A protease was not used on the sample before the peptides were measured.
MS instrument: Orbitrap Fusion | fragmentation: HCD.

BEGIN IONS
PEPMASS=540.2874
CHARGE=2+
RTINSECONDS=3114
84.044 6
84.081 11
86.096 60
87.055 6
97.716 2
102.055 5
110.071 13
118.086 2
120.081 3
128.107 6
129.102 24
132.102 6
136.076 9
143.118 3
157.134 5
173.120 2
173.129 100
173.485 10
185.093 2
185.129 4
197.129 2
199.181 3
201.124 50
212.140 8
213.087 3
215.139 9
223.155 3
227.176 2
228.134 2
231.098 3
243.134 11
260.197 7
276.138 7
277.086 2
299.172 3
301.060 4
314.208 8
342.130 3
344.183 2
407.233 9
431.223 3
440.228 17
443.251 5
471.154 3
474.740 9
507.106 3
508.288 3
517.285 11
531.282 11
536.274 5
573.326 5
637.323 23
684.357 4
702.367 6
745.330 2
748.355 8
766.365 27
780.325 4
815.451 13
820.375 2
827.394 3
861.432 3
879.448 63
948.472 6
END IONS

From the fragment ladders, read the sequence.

The neutral mass calculated from the precursor m/z 540.2874 and charge 2+ is 1078.560 Da.

From the C-terminus, the y series, with water plus one proton (19.018) as its origin:
y1 132.102: +113.084 = L/I
y2 260.197: +128.095 = K
y3 407.233: +147.036 = M(+15.99)
y4 536.274: +129.041 = E
y5 637.323: +101.049 = T
y6 766.365: +129.042 = E
y7 879.448: +113.083 = L/I
Whole peptide (MH+) minus the last y ion: 200.12 = a mass that would fit L/I + S, or T + V

b series, N-terminal end first, starting from the mass of a proton (1.007):
b2 201.124: +200.117 = a mass that would fit L/I + S, or T + V
b3 314.208: +113.084 = L/I
b4 443.251: +129.043 = E
b? 820.375: +377.124 = a stretch of undetermined residues
b? 948.472: +128.097 = K
MH+ minus water minus the last b ion: 113.08 = L/I

These singly charged ions give only part of the sequence: <200.117>LETEM[Oxidation]KL. Leu and Ile weigh the same, so both are written L.

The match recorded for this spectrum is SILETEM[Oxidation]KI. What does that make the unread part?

- SI: calculated 200.116, observed 200.117
Whole peptide: calculated 1078.558 Da, measured 1078.560.

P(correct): 0.99
Explained peaks: 132.102 y1 +I | 260.197 y2 +K | 407.233 y3 +M[Oxidation] | 536.274 y4 +E | 637.323 y5 +T | 766.365 y6 +E | 879.448 y7 +L | 440.228 y7++ | 201.124 b2 +SI | 314.208 b3 +L | 443.251 b4 +E | 820.375 b7 +TEM[Oxidation] | 948.472 b8 +K | 474.740 b8++ | 573.326 y5-CH4SO | 702.367 y6-CH4SO | 748.355 y6-H2O | 815.451 y7-CH4SO | 861.432 y7-H2O | 431.223 y7-H2O++ | 173.129 a2 | 508.288 parent-CH4SO++ | 531.282 parent-H2O++ | 199.181 internal-IL-CO | 213.087 internal-ET-H2O | 215.139 internal-LE-CO | 227.176 internal-IL | 231.098 internal-ET | 243.134 internal-LE | 276.138 internal-M[Oxidation]K | 277.086 internal-EM[Oxidation] | 344.183 internal-LET | 84.044 imm E-H2O | 84.081 imm K-NH3 | 86.096 imm L/I | 102.055 imm E